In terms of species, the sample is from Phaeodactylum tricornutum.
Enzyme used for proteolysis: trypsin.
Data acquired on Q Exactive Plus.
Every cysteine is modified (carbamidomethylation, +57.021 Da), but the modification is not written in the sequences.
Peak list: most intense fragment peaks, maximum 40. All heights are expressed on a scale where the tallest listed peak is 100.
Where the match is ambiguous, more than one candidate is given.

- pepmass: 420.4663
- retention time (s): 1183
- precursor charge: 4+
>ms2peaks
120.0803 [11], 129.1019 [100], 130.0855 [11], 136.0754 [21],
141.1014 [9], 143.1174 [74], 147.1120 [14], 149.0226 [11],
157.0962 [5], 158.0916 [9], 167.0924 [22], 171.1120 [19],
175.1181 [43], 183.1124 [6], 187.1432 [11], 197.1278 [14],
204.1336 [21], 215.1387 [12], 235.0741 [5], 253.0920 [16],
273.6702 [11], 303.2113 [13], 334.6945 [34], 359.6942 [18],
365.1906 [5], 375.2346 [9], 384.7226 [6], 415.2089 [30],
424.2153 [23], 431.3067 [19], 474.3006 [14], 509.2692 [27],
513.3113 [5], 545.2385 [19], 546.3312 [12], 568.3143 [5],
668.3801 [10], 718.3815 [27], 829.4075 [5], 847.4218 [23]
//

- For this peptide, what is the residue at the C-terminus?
  R, arginine.

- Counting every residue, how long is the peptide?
  Length: 16 residues.

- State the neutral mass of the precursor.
  First m/z − 1.00728, then × 4: 1677.836 Da.

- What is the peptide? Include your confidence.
    SM[+15.9949]TLGGVGLEGDDKKR, probability 99%

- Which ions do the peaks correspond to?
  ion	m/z
y1-NH3	158.0916
y1	175.1181
b2	235.0741
y4++	273.6702
y2	303.2113
y6++	359.6942
y7-H2O++	415.2089
y7++	424.2153
y3	431.3067
y9++	509.2692
b6-H2O	545.2385
y4	546.3312
y6	718.3815
y7-H2O	829.4075
y7	847.4218

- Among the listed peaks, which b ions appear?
  b2.

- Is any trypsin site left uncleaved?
  n = 2; after K14 and K15.